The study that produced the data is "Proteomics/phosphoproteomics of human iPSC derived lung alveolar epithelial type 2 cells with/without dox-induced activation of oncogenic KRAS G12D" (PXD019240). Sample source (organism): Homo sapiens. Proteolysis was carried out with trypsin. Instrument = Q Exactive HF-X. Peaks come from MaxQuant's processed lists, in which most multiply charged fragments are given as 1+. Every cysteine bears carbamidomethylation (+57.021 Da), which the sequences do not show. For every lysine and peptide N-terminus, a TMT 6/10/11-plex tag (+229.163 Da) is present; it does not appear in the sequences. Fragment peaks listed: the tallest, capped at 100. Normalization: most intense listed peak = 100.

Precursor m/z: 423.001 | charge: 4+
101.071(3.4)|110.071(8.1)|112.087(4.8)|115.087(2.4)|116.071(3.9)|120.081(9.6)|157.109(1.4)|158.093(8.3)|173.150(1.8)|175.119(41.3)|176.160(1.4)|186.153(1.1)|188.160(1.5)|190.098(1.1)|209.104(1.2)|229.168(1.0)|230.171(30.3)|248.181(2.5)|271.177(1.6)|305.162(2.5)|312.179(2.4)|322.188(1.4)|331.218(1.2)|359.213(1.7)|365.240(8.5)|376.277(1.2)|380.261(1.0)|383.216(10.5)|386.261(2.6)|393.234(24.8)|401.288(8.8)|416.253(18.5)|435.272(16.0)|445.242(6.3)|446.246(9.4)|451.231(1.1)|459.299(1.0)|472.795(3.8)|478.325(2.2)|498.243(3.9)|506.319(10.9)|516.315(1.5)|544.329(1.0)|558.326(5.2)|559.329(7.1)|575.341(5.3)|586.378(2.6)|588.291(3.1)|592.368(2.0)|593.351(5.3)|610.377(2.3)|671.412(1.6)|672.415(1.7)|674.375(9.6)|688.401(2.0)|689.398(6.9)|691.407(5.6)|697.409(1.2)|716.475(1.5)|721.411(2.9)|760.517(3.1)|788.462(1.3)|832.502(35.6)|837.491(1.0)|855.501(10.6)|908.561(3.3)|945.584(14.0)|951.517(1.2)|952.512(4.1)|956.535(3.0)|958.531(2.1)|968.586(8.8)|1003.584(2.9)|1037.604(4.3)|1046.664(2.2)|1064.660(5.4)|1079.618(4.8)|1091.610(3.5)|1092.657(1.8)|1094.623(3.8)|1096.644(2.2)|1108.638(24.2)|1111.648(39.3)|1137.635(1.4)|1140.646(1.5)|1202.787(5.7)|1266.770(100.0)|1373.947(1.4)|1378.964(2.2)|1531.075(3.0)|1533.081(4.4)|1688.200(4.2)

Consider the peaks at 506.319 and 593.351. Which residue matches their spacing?
Taking the difference yields 87.032, in agreement with serine (S), residue mass 87.032.

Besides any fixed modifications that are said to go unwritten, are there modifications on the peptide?
Negative.

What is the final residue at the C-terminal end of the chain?
It is arginine (R).

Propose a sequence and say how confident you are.
YLSQLKDAHR (confidence 0.99)

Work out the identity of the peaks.
175.12 (y1+); 230.17 (cleaved tag); 393.23 (b1+); 506.32 (b2+); 855.50 (y5+); 383.22 (y3+); 968.59 (y6+); 365.24 (a1+); 158.09 (y1-NH3+); 110.07 (imm H); 593.35 (b3+); 575.34 (b3-H2O+); 112.09 (imm R-NH3); 1079.62 (y7-NH3+); 498.24 (y4+); 101.07 (imm Q); 721.41 (b4+); 586.38 (internal-LKD); 312.18 (y2+); 478.33 (a2+); 1096.64 (y7+); 157.11 (y1-H2O+); 837.49 (y5-H2O+); 544.33 (internal-KDA)

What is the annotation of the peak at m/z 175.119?
The peak at m/z 175.119 is the ion y1+, which here means the last residue (R), charge 1+.

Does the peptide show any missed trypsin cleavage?
1 altogether: after K6.

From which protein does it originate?
Coatomer subunit epsilon (COPE, O14579), residues 273 to 282.

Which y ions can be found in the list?
y1, y2, y3, y4, y5, y6 and y7.